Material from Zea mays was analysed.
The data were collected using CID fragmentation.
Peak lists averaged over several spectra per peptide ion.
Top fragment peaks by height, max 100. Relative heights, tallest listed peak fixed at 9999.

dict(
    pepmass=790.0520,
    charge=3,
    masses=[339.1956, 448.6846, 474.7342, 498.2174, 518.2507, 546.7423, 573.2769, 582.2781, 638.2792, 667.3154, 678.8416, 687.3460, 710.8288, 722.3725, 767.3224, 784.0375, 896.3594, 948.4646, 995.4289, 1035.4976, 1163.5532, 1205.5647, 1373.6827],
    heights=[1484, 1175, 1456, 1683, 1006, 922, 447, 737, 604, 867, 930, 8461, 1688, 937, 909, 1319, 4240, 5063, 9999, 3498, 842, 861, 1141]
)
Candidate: HSLNEGEEVPLQSPESLEAFR (confidence 90%)
Mods: none
Chemical formula: C102H158N28O37
Calculated monoisotopic mass: 2367.1343 Da
Share of listed intensity explained: 98%
Residues the ladder does not order: H1-G6, P14-E15, S16-R21
Peak identities: 995.4289 b9; 687.3460 y12(2+); 948.4646 y8; 896.3594 b8; 1035.4976 y9; 710.8288 b13(2+); 498.2174 b9(2+); 339.1956 internal PLQ; 474.7342 y8(2+); 784.0375 parent-18(3+); 448.6846 b8(2+); 1373.6827 y12; 518.2507 y9(2+); 722.3725 y6; 546.7423 b10(2+); 767.3224 b7; 667.3154 b12(2+); 1205.5647 b11; 1163.5532 y10; 582.2781 y10(2+); 638.2792 b6; 573.2769 y10-18(2+)